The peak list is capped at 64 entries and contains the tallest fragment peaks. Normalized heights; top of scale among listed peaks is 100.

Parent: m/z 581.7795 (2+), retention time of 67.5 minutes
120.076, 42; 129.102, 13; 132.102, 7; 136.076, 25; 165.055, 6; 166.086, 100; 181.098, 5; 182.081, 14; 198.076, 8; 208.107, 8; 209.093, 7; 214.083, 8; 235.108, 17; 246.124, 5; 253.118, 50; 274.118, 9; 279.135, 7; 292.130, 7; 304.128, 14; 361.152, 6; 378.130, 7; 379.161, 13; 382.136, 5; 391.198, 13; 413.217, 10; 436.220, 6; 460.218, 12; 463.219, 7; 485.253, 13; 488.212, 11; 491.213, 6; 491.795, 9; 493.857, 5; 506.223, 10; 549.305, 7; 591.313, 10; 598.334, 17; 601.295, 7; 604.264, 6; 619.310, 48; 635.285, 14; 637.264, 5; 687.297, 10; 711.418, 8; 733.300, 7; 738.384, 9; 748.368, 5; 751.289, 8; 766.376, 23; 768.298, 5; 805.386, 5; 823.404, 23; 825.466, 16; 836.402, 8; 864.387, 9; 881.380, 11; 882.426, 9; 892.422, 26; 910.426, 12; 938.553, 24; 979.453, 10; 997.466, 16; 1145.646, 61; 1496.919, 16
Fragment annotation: 166.09 = y1, 253.12 = y2, 619.31 = b5, 892.42 = b8-H2O, 766.38 = b6, 823.40 = b7, 235.11 = y2-H2O, 997.47 = b9, 379.16 = y4-H2O, 391.20 = b3, 910.43 = b8, 488.21 = b4-H2O, 979.45 = b9-H2O, 506.22 = b4, 591.31 = a5, 738.38 = a6, 274.12 = int(FGS-H2O), 292.13 = int(FGS), 378.13 = int(FDD), 601.30 = b5-H2O, 491.21 = int(FDDI), 805.39 = b7-H2O, 748.37 = b6-H2O
Candidate peptides:
1) KFDDIFGSSF [99%]
Modifications: none; Monoisotopic mass: 1161.5342 Da; Precursor error: +8.8 ppm; Explained intensity: 48%; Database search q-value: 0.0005; Protein: Huntingtin-interacting protein 1 (HIP1, O00291); Protein's organism: Homo sapiens; Order not shown by the fragments: K1-D3

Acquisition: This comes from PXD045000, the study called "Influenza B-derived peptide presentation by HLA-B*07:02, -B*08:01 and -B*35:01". Organism: Homo sapiens. Conditions of this sample: strain: C1R.B*35:01; material: B-lymphoblastoid cells; genotype: transfected with HLA-B*35:01; treatment: uninfected; extract: HLA class I peptides immunopurified with W6/32 antibody; fraction: pool 4. The samples were not digested with a protease. Mass spectrometer: Q Exactive.